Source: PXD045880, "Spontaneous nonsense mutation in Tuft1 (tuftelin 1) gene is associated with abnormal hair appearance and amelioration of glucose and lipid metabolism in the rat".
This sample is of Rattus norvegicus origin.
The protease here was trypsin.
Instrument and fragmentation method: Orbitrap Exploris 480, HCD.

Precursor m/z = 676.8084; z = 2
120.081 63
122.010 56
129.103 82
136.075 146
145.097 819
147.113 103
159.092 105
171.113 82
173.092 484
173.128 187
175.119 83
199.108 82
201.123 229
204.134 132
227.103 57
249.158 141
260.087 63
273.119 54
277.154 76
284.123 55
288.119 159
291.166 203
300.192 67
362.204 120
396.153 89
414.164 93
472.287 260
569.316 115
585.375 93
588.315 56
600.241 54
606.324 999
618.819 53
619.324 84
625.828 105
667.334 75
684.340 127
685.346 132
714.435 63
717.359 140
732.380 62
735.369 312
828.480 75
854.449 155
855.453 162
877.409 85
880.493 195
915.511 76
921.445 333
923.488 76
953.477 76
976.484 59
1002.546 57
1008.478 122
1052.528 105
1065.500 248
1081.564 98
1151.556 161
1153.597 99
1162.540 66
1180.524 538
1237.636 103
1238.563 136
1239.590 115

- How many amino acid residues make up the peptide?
  13 residues in total.

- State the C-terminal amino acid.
  Lysine, K.

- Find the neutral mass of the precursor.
  By the relation M = (m/z − 1.00728) × 2, M is 1351.602 Da.

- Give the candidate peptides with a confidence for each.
  TADGSWEPFASGK, probability 99%

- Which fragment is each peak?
  imm(F) at 120.081, y(1)-18 at 129.103, a(2) at 145.097, y(1) at 147.113, imm(W) at 159.092, b(2) at 173.092, internal-EP-28 at 199.108, y(2) at 204.134, internal-EP at 227.103, internal-DGS at 260.087, b(3) at 288.119, y(3) at 291.166, y(4) at 362.204, b(5)-18 at 414.164, y(6)-18 at 588.315, b(6)-18 at 600.241, y(6) at 606.324, y(7)-18 at 717.359, y(7) at 735.369, y(8) at 921.445, y(9) at 1008.478, y(10) at 1065.500, y(11) at 1180.524